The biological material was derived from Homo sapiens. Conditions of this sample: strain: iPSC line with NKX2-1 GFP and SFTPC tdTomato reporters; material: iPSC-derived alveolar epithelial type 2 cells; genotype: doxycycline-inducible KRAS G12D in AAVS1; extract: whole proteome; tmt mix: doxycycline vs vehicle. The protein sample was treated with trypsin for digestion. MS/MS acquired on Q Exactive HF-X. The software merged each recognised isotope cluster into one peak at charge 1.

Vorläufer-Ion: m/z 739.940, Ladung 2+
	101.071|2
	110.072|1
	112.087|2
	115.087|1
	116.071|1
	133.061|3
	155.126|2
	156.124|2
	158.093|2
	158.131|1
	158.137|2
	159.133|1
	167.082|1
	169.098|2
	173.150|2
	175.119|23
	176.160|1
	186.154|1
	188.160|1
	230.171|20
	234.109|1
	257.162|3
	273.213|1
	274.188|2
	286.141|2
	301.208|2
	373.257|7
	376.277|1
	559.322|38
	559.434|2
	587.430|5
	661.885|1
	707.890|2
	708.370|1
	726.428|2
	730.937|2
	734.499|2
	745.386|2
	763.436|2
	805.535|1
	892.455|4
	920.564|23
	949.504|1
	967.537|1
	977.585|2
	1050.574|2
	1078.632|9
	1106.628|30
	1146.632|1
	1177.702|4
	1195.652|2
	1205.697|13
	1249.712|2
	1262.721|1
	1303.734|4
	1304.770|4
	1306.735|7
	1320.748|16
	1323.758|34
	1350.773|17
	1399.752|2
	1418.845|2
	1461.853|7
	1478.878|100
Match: [+229.1629]-K[+229.1629]FADGEVVR (confidence 0.99)
Formula: C61[13C]8H113N15[15N]2O18; Bond coverage: 8 of 8; Protein's organism: Homo sapiens; Measured neutral mass: 1477.865 Da; Residues whose order the peaks leave open: none
Assigned peaks:
	101.071|2 ?
	110.072|1 ?
	112.087|2 immonium R-NH3
	115.087|1 ?
	116.071|1 ?
	133.061|3 ?
	155.126|2 ?
	156.124|2 ?
	158.093|2 y1-NH3
	158.131|1 ?
	158.137|2 ?
	159.133|1 ?
	167.082|1 ?
	169.098|2 ?
	173.150|2 ?
	175.119|23 y1
	176.160|1 ?
	186.154|1 ?
	188.160|1 ?
	230.171|20 tag ion
	234.109|1 ?
	257.162|3 y2-NH3
	273.213|1 ?
	274.188|2 y2
	286.141|2 GEV internal
	301.208|2 ?
	373.257|7 y3
	376.277|1 ?
	559.322|38 y5
	559.434|2 a1
	587.430|5 b1
	661.885|1 ?
	707.890|2 ?
	708.370|1 ?
	726.428|2 ?
	730.937|2 prec-H2O²⁺
	734.499|2 b2
	745.386|2 y7
	763.436|2 ?
	805.535|1 b3
	892.455|4 y8
	920.564|23 b4
	949.504|1 ?
	967.537|1 ?
	977.585|2 b5
	1050.574|2 ?
	1078.632|9 a6
	1106.628|30 b6
	1146.632|1 ?
	1177.702|4 a7
	1195.652|2 ?
	1205.697|13 b7
	1249.712|2 ?
	1262.721|1 ?
	1303.734|4 ?
	1304.770|4 b8
	1306.735|7 ?
	1320.748|16 ?
	1323.758|34 ?
	1350.773|17 ?
	1399.752|2 ?
	1418.845|2 ?
	1461.853|7 ?
	1478.878|100 prec